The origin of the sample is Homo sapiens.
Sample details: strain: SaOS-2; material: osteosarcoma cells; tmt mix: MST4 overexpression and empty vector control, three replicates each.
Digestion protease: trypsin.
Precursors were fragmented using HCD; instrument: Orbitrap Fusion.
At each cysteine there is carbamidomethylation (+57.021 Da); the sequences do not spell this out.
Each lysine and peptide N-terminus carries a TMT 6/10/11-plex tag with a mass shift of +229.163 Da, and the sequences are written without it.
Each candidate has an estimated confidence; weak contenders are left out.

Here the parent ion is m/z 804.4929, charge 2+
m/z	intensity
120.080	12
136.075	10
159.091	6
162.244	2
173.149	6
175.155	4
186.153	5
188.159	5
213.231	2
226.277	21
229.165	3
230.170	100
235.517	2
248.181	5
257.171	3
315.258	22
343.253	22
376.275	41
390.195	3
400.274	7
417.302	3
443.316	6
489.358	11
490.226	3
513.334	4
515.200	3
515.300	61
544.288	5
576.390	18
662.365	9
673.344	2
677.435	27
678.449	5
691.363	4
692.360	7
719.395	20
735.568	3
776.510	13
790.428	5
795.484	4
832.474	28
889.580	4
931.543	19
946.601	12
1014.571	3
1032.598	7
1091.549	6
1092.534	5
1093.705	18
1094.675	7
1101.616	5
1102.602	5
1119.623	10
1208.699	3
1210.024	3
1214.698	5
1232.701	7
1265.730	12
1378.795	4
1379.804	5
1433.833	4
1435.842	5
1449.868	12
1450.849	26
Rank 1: IGDFGLVTSLK 99%
Mods: only the fixed ones | Calculated mass: 1606.9700 Da | Precursor error: +0.8 ppm | Bonds covered: 10 of 10 | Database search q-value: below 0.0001 | Source protein: Interferon-induced, double-stranded RNA-activated protein kinase (EIF2AK2, P19525) | Precursor neutral mass: 1606.971 Da | Residues whose order the peaks leave open: none
Annotation: imm. F at 120.08, whole tag at 230.17, a1 at 315.26, b1 at 343.25, y1 at 376.28, b2 at 400.27, y2 at 489.36, b3 at 515.30, y3 at 576.39, b4 at 662.37, y4 at 677.44, b5 at 719.40, y5 at 776.51, precursor-H2O 2+ at 795.48, b6 at 832.47, y6 at 889.58, b7 at 931.54, y7 at 946.60, b8-H2O at 1014.57, b8 at 1032.60, b9-H2O at 1101.62, b9 at 1119.62, y9 at 1208.70, b10-H2O at 1214.70, b10 at 1232.70, y10 at 1265.73